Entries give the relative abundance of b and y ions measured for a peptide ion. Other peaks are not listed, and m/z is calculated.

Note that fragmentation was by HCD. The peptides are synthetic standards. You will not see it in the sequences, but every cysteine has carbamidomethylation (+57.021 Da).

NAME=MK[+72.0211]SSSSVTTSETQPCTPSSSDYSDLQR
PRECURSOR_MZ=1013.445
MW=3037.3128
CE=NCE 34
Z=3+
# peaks
175.119   11 y1+
303.178   7 y2+
332.164   17 b2+
416.262   26 y3+
419.196   9 b3+
440.708   8 b8++
506.228   3 b4+
531.289   6 y4+
618.321   10 y5+
627.784   11 y11++
678.307   3 y12++
680.292   5 b6+
762.348   3 b14++
779.360   7 b7+
781.384   29 y6+
880.408   2 b8+
892.888   1 b16++
896.411   8 y7+
981.456   2 b9+
983.443   11 y8+
1068.488   1 b10+
1070.475   14 y9+
1157.507   14 y10+
1254.560   100 y11+
1267.053   2 y23++
1298.578   1 b12+
1355.607   18 y12+
1426.637   1 b13+

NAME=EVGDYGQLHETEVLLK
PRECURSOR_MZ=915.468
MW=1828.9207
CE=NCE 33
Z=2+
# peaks
147.113   100 y1+
229.118   22 b2+
260.197   63 y2+
286.140   6 b3+
373.281   31 y3+
472.349   20 y4+
601.392   12 y5+
633.856   15 y11++
702.440   20 y6+
715.388   26 y12++
749.310   9 b7+
801.412   24 y14++
831.482   21 y7+
968.541   57 y8+
999.453   17 b9+
1081.625   38 y9+
1229.543   24 b11+
1266.705   34 y11+
1358.586   28 b12+
1429.769   15 y12+
1457.654   23 b13+
1570.738   16 b14+
1683.822   12 b15+

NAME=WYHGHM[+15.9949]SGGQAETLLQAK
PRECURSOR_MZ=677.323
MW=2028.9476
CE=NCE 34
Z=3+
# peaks
147.113   79 y1+
218.150   36 y2+
341.148   4 b5++
346.208   28 y3+
350.150   7 b2+
458.182   5 b7++
459.293   37 y4+
486.693   5 b8++
487.209   13 b3+
515.203   15 b9++
572.377   17 y5+
579.233   28 b10++
614.751   14 b11++
673.424   44 y6+
679.273   15 b12++
681.289   12 b5+
729.796   7 b13++
786.338   5 b14++
802.467   35 y7+
828.325   5 b6+
840.910   13 y16++
873.504   100 y8+
972.378   8 b8+
1029.400   6 b9+
1115.605   6 y11+
1202.638   12 y12+

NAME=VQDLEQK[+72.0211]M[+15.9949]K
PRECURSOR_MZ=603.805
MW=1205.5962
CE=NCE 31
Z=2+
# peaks
147.113   26 y1+
228.134   100 b2+
294.148   17 y2+
343.161   59 b3+
432.728   3 y6++
456.245   9 b4+
457.235   28 b7++
490.242   4 y7++
494.264   37 y3+
585.288   19 b5+
622.323   81 y4+
751.365   30 y5+
864.450   37 y6+
913.463   3 b7+
979.477   76 y7+

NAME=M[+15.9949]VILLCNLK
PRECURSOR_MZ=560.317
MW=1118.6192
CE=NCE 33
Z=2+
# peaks
147.113   17 y1+
247.111   100 b2+
260.197   13 y2+
360.195   99 b3+
374.240   33 y3+
473.279   7 b4+
860.437   6 b7+

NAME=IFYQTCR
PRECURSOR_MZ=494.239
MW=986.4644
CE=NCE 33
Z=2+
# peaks
175.119   21 y1+
261.160   12 b2+
282.632   1 y4++
335.150   4 y2+
364.163   1 y5++
424.223   1 b3+
436.197   19 y3+
552.282   1 b4+
564.256   29 y4+
727.319   100 y5+
874.388   42 y6+

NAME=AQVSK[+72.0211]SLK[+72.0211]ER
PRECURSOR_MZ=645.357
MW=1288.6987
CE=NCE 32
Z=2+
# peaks
175.119   13 y1+
200.103   100 b2+
299.171   16 b3+
304.162   10 y2+
337.179   1 b6++
386.203   7 b4+
452.759   3 y6++
496.275   4 y7++
504.278   11 y3+
545.809   2 y8++
586.320   2 b5+
609.838   1 y9++
617.362   12 y4+
673.352   1 b6+
704.394   40 y5+
904.510   18 y6+
986.552   1 b8+
991.542   68 y7+
1090.610   45 y8+
1218.669   1 y9+